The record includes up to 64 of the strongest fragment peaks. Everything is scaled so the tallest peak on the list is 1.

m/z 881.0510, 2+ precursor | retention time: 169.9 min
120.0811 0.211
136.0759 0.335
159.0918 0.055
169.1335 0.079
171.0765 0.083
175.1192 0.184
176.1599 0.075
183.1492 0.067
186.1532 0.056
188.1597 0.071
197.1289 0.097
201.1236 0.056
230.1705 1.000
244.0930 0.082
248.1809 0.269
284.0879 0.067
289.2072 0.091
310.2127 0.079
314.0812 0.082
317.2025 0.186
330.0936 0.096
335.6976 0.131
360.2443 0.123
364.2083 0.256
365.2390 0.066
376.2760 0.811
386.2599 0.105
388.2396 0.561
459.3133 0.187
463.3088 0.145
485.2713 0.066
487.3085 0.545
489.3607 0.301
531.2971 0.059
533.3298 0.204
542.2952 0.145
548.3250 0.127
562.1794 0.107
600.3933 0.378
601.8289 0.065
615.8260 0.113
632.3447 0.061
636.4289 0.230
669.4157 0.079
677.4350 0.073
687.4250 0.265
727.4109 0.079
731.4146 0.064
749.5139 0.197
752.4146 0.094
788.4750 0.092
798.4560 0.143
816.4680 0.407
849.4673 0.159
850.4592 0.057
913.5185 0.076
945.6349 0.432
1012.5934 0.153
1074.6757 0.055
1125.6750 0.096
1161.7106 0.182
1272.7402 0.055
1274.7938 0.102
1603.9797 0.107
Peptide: [+229.1629]-SAVLSEPVLFLK[+229.1629] (confidence 99%)
Monoisotopic mass: 1760.0854 Da
Precursor error: +1.2 ppm
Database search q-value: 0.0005
Source protein: Oxaloacetate tautomerase FAHD1, mitochondrial (FAHD1, Q6P587)
Order not fixed by the main ion series: none
Peak annotations: 230.17 [tag ion], 376.28 [y1], 388.24 [b2], 487.31 [b3], 945.63 [y6], 816.47 [b6], 600.39 [b4], 489.36 [y2], 687.43 [b5], 636.43 [y3], 120.08 [immonium F], 749.51 [y4], 459.31 [a3], 317.20 [b1], 1161.71 [y8], 1012.59 [b8], 798.46 [b6-H2O], 360.24 [a2], 1274.79 [y9], 197.13 [internal PV], 1125.68 [b9], 788.48 [a6], 289.21 [a1], 169.13 [internal PV-CO], 310.21 [internal PVL], 669.42 [b5-H2O], 913.52 [b7], 201.12 [internal LS], 1074.68 [y7], 1272.74 [b10]

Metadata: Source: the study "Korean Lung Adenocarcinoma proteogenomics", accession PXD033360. The sample comes from Homo sapiens. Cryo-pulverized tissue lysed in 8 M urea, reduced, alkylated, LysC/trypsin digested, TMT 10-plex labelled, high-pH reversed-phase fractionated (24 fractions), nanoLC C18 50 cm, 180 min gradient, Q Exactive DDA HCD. Experimental condition: material: lung tissue; clinical group: never-smoker lung adenocarcinoma without EGFR or ALK alteration; extract: tryptic peptides, high-pH reversed-phase fraction, global proteome; fraction: 20. Enzymatic digestion was performed using trypsin. Instrument and fragmentation method: Q Exactive, HCD.